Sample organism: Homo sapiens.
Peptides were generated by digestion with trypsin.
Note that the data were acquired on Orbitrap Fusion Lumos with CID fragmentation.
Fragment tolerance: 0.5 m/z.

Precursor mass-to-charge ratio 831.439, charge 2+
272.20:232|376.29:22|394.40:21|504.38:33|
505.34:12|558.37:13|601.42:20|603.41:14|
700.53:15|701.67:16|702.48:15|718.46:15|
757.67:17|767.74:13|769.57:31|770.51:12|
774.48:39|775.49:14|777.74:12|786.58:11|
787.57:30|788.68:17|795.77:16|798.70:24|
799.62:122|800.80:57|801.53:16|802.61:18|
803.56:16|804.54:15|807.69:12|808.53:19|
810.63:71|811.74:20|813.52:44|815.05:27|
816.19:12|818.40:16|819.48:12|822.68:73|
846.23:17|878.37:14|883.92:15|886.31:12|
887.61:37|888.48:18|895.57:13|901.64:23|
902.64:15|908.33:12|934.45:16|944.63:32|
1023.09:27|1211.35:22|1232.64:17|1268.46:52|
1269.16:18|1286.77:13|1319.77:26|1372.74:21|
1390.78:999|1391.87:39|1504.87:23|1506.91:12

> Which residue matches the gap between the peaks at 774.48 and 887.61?
The spacing comes out at 113.13. That corresponds to leucine or isoleucine (L/I), residue mass 113.08.

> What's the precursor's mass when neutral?
By the relation M = (m/z − 1.00728) × 2, M is 1660.863 Da.

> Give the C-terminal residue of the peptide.
Arginine, symbol R.

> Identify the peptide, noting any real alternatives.
[+229.1629]-ISGASELGPFSDPR - 0.99

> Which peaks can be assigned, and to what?
1390.78: b12, 272.20: y2, 822.68: precursor-H2O 2+, 1391.87: b12 isotope, 774.48: b6, 887.61: b7, 944.63: b8, 1319.77: y13, 1372.74: b12-H2O, 888.48: b7 isotope, 718.46: y6

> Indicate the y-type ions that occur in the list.
y2, y6 and y13.

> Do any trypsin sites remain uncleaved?
It has none.